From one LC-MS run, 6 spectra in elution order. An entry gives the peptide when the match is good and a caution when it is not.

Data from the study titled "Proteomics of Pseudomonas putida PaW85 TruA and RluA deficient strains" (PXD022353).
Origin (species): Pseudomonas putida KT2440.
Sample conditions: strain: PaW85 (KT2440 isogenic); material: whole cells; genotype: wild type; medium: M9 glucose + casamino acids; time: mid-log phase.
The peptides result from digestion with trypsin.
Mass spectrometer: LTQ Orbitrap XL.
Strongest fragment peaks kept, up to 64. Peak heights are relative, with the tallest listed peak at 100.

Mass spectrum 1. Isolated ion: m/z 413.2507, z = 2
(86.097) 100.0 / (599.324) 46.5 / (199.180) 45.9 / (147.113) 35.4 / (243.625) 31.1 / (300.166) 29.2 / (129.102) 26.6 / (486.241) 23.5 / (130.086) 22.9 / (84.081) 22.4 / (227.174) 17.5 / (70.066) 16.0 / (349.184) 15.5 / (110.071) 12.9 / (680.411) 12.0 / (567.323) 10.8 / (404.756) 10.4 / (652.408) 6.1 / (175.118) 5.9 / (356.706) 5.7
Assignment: LILHSSR (fairly confident, 90%)
Share of listed intensity explained: 67%; Bonds covered: 5 of 6; Residues whose order the peaks leave open: none
Ion assignments: imm. L/I at 86.10, imm. H at 110.07, y1 at 175.12, a2 at 199.18, b2 at 227.17, y4²⁺ at 243.63, y5²⁺ at 300.17, y3 at 349.18, y6²⁺ at 356.71, y4 at 486.24, y5 at 599.32

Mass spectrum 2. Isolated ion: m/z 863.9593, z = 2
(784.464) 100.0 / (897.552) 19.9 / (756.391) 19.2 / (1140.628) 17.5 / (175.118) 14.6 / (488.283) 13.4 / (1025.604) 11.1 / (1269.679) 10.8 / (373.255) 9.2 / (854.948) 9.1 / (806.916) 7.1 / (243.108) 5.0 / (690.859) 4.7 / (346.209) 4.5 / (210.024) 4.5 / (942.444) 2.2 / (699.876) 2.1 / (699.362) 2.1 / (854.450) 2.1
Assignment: LTNQEDQLPAKDVVR as its M+1 isotope (fairly confident, 90%)
Share of listed intensity explained: 96%; Bonds covered: 11 of 14; Residues whose order the peaks leave open: P9-K11
Ion assignments: y1 at 175.12, int(NQ) at 243.11, y3 at 373.26, y4 at 488.28, y12-NH3²⁺ at 690.86, y12²⁺ at 699.36, y13²⁺ at 756.39, y7 at 784.46, y14²⁺ at 806.92, precursor-H2O²⁺ at 854.45, precursor-NH3²⁺ at 854.95, y8 at 897.55, b8 at 942.44, y9 at 1025.60, y10 at 1140.63, y11 at 1269.68

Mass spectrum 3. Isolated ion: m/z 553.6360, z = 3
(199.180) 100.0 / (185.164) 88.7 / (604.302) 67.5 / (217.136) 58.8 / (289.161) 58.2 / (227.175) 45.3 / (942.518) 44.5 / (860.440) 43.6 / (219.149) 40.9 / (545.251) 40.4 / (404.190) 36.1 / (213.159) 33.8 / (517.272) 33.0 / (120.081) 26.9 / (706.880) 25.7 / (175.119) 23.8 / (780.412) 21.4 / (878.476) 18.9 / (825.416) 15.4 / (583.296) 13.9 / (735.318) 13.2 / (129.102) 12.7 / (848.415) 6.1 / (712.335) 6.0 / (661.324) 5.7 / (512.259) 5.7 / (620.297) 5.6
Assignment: unknown

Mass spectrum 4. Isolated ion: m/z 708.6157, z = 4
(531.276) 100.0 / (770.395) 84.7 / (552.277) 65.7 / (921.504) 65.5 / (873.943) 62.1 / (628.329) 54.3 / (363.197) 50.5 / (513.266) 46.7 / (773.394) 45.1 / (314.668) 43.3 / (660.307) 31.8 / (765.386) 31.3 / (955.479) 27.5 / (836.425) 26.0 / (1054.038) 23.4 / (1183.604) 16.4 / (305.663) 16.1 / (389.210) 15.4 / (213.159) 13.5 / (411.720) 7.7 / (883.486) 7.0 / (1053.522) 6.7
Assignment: KAETTPPPVYPESHLSFLANVYNQK as its M+1 isotope (fairly confident, 90%)
Share of listed intensity explained: 75%; Bonds covered: 11 of 24; Residues whose order the peaks leave open: K1-T5, P11-L15, S16-L18, N20-V21, N23-K25
Ion assignments: b6-H2O²⁺ at 305.66, b6²⁺ at 314.67, b7²⁺ at 363.20, y3 at 389.21, b8²⁺ at 411.72, b5-H2O at 513.27, b5 at 531.28, y4 at 552.28, b6 at 628.33, y6 at 765.39, y7 at 836.43, y15²⁺ at 873.94, b9 at 921.50, y16²⁺ at 955.48, y10 at 1183.60

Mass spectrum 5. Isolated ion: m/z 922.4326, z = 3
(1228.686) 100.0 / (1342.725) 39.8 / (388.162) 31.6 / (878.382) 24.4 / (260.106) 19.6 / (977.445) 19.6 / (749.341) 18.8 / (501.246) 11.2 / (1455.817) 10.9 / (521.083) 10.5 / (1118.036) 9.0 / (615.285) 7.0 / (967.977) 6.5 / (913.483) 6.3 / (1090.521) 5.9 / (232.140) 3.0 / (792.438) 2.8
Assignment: LADC(+57.02)AGQDPMRAELFLVEGDSAGGSAK (tentative, 60%)
Ion assignments: y9 at 749.34, y10 at 878.38, y19²⁺ at 967.98, y11 at 977.45, y12 at 1090.52, y22²⁺ at 1118.04

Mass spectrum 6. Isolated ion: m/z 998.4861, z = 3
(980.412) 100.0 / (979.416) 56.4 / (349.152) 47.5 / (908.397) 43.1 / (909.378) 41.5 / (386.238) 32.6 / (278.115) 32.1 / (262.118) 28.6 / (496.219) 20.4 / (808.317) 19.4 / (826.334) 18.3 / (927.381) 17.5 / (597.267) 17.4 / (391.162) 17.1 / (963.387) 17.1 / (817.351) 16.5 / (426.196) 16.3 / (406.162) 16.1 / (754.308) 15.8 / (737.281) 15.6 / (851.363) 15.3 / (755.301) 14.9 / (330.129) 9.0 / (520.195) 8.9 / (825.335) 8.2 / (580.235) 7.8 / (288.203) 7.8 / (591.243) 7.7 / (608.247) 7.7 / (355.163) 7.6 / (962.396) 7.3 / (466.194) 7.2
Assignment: unidentified